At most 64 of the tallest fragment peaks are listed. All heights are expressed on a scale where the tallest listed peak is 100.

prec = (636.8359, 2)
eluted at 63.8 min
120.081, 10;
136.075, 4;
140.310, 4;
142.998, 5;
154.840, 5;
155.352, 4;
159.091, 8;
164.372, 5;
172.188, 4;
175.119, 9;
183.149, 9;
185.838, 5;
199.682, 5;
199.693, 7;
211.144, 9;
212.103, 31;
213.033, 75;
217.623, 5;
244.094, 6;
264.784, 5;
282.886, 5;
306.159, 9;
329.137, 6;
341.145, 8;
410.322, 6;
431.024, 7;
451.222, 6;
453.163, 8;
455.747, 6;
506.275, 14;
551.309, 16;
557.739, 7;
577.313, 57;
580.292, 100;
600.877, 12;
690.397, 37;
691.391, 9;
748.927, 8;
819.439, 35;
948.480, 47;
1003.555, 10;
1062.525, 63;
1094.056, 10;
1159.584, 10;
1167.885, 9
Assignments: [(175.12, "y1 +R"), (306.16, "y2 +M"), (506.28, "y4 +SL"), (577.31, "y5 +A"), (690.40, "y6 +L"), (819.44, "y7 +E"), (948.48, "y8 +E"), (1062.53, "y9 +N"), (1159.58, "y10 +P"), (580.29, "y10++"), (211.14, "b2 +IP"), (183.15, "a2"), (212.10, "internal PN"), (244.09, "internal NE"), (341.15, "internal PNE")]
Ranked matches:
* IPNEELASLMR | 99%
Mass error: +2.3 ppm | Bond coverage: 9 of 10 | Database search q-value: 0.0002 | Protein's organism: Candidatus Thiodictyon | Neutral mass: 1271.657 Da | Residues whose order the peaks leave open: S8-L9

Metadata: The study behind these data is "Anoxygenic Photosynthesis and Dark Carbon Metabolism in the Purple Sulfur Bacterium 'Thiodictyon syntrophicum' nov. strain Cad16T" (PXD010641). Taxon: Candidatus Thiodictyon syntrophicum str. Cad16. Conditions of this sample: strain: Cad16T; genome: GCA_002813775.1; material: cells from in situ dialysis bag culture; medium: autotrophic Pfennig's medium II; setting: Lake Cadagno chemocline, in situ. Protease for the digest: trypsin. Acquired on Q Exactive with HCD.